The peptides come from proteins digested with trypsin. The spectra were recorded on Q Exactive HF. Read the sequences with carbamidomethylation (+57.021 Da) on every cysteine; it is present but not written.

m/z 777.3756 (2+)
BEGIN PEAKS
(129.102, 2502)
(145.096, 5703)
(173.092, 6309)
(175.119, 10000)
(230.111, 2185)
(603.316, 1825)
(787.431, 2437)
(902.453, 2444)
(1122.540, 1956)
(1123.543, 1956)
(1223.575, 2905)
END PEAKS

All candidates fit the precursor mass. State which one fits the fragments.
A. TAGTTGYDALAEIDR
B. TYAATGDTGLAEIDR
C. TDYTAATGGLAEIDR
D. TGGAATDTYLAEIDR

A
The counts of b and y ions that match are 8 for A, 2 for B, 2 for C and 2 for D.

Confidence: 0.99
Annotated peaks: 175.119 (y1), 173.092 (b2), 145.096 (a2), 1223.575 (y11), 902.453 (y8), 787.431 (y7), 230.111 (b3), 1122.540 (y10), 1123.543 (y10 13C), 603.316 (y5)